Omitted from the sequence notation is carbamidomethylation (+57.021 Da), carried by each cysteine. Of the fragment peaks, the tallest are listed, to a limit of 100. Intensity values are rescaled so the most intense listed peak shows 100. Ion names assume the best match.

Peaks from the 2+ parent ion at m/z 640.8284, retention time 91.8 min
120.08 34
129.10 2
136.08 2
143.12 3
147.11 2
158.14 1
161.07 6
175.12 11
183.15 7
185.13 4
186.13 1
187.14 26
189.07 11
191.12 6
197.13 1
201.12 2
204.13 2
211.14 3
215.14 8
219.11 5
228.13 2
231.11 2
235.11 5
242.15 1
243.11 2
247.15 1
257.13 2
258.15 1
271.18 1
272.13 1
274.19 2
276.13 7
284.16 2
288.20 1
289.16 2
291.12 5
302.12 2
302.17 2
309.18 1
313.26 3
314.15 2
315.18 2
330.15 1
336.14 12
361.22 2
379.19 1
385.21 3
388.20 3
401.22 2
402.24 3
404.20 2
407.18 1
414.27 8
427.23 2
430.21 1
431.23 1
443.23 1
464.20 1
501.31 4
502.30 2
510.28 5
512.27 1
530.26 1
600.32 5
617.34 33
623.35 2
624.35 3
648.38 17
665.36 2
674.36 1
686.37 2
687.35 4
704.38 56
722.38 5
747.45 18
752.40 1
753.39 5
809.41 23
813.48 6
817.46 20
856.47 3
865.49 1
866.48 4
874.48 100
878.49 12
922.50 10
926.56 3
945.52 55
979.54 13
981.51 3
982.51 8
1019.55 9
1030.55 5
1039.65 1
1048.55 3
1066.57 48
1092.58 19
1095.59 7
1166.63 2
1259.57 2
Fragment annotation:
175.12,y1 +R
288.20,y2 +L
617.34,y5 +PTM
704.38,y6 +S
817.46,y7 +L
874.48,y8 +G
945.52,y9 +A
1092.58,y10 +F
189.07,b2 +GM
336.14,b3 +F
407.18,b4 +A
464.20,b5 +G
271.18,y2-NH3
600.32,y5-NH3
686.37,y6-H2O
687.35,y6-NH3
856.47,y8-H2O
161.07,a2
191.12,int(FA-CO)
201.12,int(LS)
219.11,int(FA)
242.15,int(AGL)
258.15,int(GLS)
276.13,int(FAG)
330.15,int(PTM)
443.23,int(PTML)
120.08,Imm-F
Candidate: GMFAGLSPTMLR
Confidence in the match: firm
PTMs: none
Theoretical neutral mass: 1279.6417 Da
Error: +0.4 ppm
Bond coverage: 8 of 11
Protein match: Mitochondrial carrier protein (g.18897, A0A1B6FGU0)
Observed mass: 1279.642 Da
Order taken from the database: G1-M2, P8-M10
Likely co-fragmented peptide: DFPLSGYVEVR (2+), giving y2 274.19, y4 502.30, y5 665.36, y6 722.38, y7 809.41, y8 922.50, y9 1019.55

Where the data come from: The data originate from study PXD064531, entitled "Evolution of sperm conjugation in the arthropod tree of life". Sample details: organism: Cuerna striata; material: spermatostyles (pooled from several males); extract: SDS-PAGE gel slice, in-gel tryptic digest; fraction: gel slice 3. The protease used was trypsin. Mass spectrometer used: Orbitrap Fusion Lumos.